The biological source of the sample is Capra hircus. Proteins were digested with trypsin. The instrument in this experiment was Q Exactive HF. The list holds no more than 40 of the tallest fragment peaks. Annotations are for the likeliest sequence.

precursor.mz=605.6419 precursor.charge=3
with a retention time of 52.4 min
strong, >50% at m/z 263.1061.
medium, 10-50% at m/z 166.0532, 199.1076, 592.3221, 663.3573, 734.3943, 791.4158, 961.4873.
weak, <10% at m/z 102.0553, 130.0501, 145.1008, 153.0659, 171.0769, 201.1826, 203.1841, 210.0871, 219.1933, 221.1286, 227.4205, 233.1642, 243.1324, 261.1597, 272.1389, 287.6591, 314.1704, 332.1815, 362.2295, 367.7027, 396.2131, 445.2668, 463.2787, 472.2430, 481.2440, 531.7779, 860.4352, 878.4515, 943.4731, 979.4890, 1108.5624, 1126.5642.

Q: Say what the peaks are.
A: 166.0532 y1+ +M(ox), 263.1061 y2+ +P, 362.2295 b1+ +(itraq8)-G, 463.2787 b2+ +T, 592.3221 b3+ +E, 663.3573 b4+ +A, 734.3943 b5+ +A, 791.4158 b6+ +G, 878.4515 b7+ +S, 979.4890 b8+ +T, 1126.5642 b9+ +F, 199.1076 y2-CH4SO+, 445.2668 b2-H2O+, 860.4352 b7-H2O+, 961.4873 b8-H2O+, 1108.5624 b9-H2O+, 233.1642 internal FL-CO, 243.1324 internal LE, 261.1597 internal FL, 314.1704 internal LEA, 102.0553 imm E

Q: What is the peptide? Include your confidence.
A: (itraq8)-GTEAAGSTFLEAIPM(ox)
ID confidence: 90%
Also possible: (itraq8)-GTEAAGSTFLEAIP(ox)M (5%)
The peaks do not settle the modification site.

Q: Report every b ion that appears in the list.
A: b1, b2, b3, b4, b5, b6, b7, b8 and b9.

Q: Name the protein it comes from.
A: Serpin family A member 1 (SERPINA1, A0A452FJ07), residues 366 to 380; it is shared, with other genes numbering 1.

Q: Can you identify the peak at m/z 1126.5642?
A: For m/z 1126.5642, the assignment is b9+: the first 9 residues (GTEAAGSTF), charge 1+.

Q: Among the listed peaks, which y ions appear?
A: y1 and y2.